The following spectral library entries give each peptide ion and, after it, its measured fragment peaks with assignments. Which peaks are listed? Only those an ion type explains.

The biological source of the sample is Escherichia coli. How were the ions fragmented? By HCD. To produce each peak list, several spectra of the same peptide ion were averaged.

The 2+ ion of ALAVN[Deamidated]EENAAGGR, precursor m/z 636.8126
143.12	260 "internal AV-CO"
157.13	502 "a2"
158.09	216 "y1-NH3"
171.11	76 "internal AV"
175.12	867 "y1"
185.13	819 "b2"
244.09	86 "internal EN"
256.17	525 "b3"
272.14	387 "y3-NH3"
289.16	138 "y3"
360.20	168 "y4"
431.24	84 "y5"
545.28	183 "y6"
674.32	245 "y7"
803.37	315 "y8"
901.37	87 "y9-NH3"
918.39	999 "y9"
1017.46	316 "y10"
1088.49	253 "y11"
1089.51	101 "y11 isotope"
Probability correct: 0.99

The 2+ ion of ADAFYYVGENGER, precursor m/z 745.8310
120.08	839 "imm F"
136.08	857 "imm Y"
158.09	57 "y1-NH3"
175.12	379 "y1"
191.12	58 "internal AF-CO"
219.11	55 "internal AF"
230.11	90 "a3"
258.11	585 "b3"
283.14	599 "internal FY-CO"
299.14	123 "internal YY-CO"
311.14	225 "internal FY"
327.13	49 "internal YY"
334.14	46 "internal DAF"
377.18	193 "a4"
382.18	96 "internal AFY"
405.18	101 "b4"
458.20	51 "y4-NH3"
475.23	206 "y4"
661.29	848 "y6"
760.36	729 "y7"
923.42	999 "y8"
1086.49	645 "y9"
1233.55	179 "y10"
Probability correct: 0.99

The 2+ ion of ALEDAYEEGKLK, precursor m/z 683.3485
102.06	79 "imm E"
129.10	944 "y1-H2O"
130.09	155 "y1-NH3"
136.08	149 "imm Y"
147.11	243 "y1"
157.13	999 "a2"
185.13	558 "b2"
186.12	75 "internal GK"
243.13	59 "internal LE"
245.08	73 "internal ED"
260.20	84 "y2"
315.17	54 "internal EGK"
429.20	74 "b4"
445.31	168 "y4"
574.36	161 "y5"
582.28	108 "y10-H2O++"
591.29	77 "y10++"
647.83	56 "y11++"
703.40	226 "y6"
866.46	324 "y7"
937.50	242 "y8"
1052.53	378 "y9"
1163.56	102 "y10-H2O"
1181.57	400 "y10"
Probability correct: 0.99